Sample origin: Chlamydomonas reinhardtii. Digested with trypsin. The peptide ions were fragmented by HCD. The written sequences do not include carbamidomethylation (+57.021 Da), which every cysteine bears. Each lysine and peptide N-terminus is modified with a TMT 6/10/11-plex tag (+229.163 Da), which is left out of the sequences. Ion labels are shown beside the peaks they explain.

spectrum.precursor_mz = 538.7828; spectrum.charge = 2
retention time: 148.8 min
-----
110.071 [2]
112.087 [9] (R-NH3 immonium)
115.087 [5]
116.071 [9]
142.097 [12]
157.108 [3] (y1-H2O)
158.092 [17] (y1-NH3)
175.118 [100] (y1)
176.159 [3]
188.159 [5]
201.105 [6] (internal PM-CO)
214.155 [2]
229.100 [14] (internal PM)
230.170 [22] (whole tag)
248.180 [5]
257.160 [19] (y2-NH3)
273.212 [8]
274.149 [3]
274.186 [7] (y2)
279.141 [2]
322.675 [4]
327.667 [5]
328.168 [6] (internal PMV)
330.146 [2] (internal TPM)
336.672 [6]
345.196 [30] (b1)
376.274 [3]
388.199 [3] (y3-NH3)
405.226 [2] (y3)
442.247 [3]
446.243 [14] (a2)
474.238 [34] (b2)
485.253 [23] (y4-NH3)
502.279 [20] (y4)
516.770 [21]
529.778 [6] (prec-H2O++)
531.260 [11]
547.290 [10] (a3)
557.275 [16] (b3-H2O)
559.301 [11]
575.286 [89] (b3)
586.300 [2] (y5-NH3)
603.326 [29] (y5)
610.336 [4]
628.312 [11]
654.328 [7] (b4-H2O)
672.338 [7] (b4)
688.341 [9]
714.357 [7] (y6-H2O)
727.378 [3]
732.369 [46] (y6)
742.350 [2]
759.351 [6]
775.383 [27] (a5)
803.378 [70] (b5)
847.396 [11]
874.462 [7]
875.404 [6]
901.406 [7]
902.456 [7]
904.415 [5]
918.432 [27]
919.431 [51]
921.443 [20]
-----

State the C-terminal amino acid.
R = arginine.

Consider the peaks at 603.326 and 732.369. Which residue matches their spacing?
Gap: 129.043 | Match: glutamate (E) | Residue mass: 129.043

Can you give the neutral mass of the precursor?
In daltons, 1075.551, from (m/z − 1.00728) × 2.

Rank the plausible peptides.
DETPMVR, very high

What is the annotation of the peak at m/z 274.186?
The peak at m/z 274.186 is y2: the last 2 residues (VR), charge 1+.